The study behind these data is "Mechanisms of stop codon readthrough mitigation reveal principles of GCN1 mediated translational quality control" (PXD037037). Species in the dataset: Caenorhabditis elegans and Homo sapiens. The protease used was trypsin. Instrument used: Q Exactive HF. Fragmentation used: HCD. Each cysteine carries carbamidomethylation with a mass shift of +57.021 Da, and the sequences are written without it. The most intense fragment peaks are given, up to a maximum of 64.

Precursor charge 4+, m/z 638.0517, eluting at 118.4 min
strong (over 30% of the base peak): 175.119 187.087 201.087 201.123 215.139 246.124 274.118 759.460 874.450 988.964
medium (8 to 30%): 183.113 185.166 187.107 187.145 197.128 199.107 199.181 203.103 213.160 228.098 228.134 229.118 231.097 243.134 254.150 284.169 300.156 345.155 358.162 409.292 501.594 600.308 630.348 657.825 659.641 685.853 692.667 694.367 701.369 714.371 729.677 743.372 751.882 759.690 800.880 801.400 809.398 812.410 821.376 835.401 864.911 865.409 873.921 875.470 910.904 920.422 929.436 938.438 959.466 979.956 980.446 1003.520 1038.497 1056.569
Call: SWAEVTEEDDELASRLEEERR
How sure: 99%
PTMs: none
Calculated monoisotopic mass: 2548.1678 Da
Mass error: +3.9 ppm
Cleavages seen: 11 of 20
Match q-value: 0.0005
Species: Caenorhabditis elegans
Precursor neutral mass: 2548.178 Da
Assignments: y_1 at 175.119; int(VT-H2O) at 183.113; int(AE) at 201.087; int(VT) at 201.123; int(TE-CO) at 203.103; int(EL-CO) at 215.139; int(EV) at 229.118; int(TE) at 231.097; int(EL) at 243.134; a_2 at 246.124; b_2 at 274.118; int(AEV) at 300.156; b_3 at 345.155; int(DEL) at 358.162; y_12^3 at 501.594; y_16^3 at 659.641; y_11-NH3^2 at 685.853; y_17^3 at 692.667; y_11^2 at 694.367; y_12-NH3^2 at 743.372; y_12^2 at 751.882; y_13-NH3^2 at 800.880; y_13^2 at 809.398; y_20^3 at 821.376; y_14-H2O^2 at 864.911; y_14-NH3^2 at 865.409; y_14^2 at 873.921; y_15-H2O^2 at 929.436; y_15^2 at 938.438; y_16-H2O^2 at 979.956; y_16-NH3^2 at 980.446; y_16^2 at 988.964; y_17^2 at 1038.497; y_8-H2O at 1056.569